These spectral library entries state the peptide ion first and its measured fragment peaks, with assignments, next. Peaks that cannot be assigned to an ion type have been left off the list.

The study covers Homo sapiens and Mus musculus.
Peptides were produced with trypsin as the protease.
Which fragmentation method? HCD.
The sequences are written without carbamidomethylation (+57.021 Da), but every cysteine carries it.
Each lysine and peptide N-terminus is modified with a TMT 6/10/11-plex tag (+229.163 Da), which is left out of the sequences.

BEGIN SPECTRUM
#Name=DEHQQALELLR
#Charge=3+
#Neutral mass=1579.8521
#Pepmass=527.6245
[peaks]
- 110.071, 402 imm. H
- 175.118, 415 y1
- 230.170, 394 intact tag
- 271.176, 132 y2-17
- 288.202, 119 y2
- 306.153, 261 b3^2
- 345.197, 519 b1
- 370.182, 638 b4^2
- 384.260, 100 y3-17
- 401.286, 324 y3
- 425.698, 140 b5-17^2
- 434.211, 416 b5^2
- 446.244, 300 a2
- 461.216, 123 b6-17^2
- 469.730, 226 b6^2
- 474.239, 999 b2
- 476.781, 109 y8-18^2
- 521.950, 150 prec-17^3
- 530.328, 363 y4
- 583.302, 384 a3
- 611.297, 874 b3
- 643.413, 463 y5
- 714.449, 793 y6
- 739.356, 189 b4
- 825.480, 214 y7-17
- 842.506, 402 y7
- 953.536, 117 y8-17
- 970.563, 130 y8
END SPECTRUM
Posterior probability: 99%

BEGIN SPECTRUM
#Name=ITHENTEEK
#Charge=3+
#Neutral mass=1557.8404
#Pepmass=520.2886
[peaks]
- 110.071, 743 imm. H
- 230.170, 999 intact tag
- 291.184, 481 b3^2
- 343.256, 174 b1
- 355.707, 451 b4^2
- 376.278, 535 y1
- 412.730, 342 b5^2
- 444.304, 595 b2
- 454.252, 138 b6-18^2
- 505.321, 543 y2
- 553.370, 152 a3
- 581.363, 487 b3
- 616.353, 140 y3-18
- 634.365, 388 y3
- 735.412, 265 y4
- 849.459, 192 y5
END SPECTRUM
Posterior probability: 99%

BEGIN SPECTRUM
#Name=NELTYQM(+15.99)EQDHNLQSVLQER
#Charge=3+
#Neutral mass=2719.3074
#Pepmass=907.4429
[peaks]
- 110.071, 523 imm. H
- 136.075, 314 imm. Y
- 175.118, 486 y1
- 230.169, 363 intact tag
- 252.108, 197 int HN
- 304.161, 157 y2
- 344.211, 263 b1
- 432.219, 245 y3
- 445.261, 230 a2
- 473.255, 664 b2
- 545.303, 279 y4
- 586.338, 663 b3
- 612.327, 138 y10^2
- 612.827, 142 y10^2+i
- 644.372, 187 y5
- 669.376, 280 b4-18
- 687.386, 999 b4
- 731.404, 509 y6
- 822.455, 142 a5
- 832.436, 154 b5-18
- 842.439, 135 y7-17
- 850.448, 472 b5
- 859.461, 527 y7
- 972.545, 573 y8
- 978.507, 558 b6
- 1086.588, 656 y9
- 1190.587, 136 b8-64
- 1223.645, 281 y10
- 1224.646, 343 y10+i
- 1338.665, 149 y11
- 1339.674, 157 y11+i
- 1433.674, 219 b10-64
END SPECTRUM
Posterior probability: 99%

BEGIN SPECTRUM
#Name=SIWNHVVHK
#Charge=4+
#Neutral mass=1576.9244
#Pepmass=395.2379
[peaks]
- 110.071, 969 imm. H
- 159.091, 999 imm. W
- 209.139, 208 int HV-28
- 224.115, 54 int NH-28
- 230.169, 876 intact tag
- 237.134, 187 int HV
- 252.108, 264 int NH
- 257.170, 288 y2^2
- 289.206, 242 a1
- 317.201, 895 b1
- 336.204, 56 int HVV
- 351.177, 122 int NHV
- 376.275, 980 y1
- 402.290, 324 a2
- 425.722, 114 b5-17^2
- 430.285, 444 b2
- 434.234, 94 b5^2
- 513.333, 466 y2
- 588.369, 54 a3
- 612.402, 347 y3
- 616.366, 115 b3
- 711.467, 111 y4
- 730.407, 267 b4
- 850.439, 69 b5-17
END SPECTRUM
Posterior probability: 99%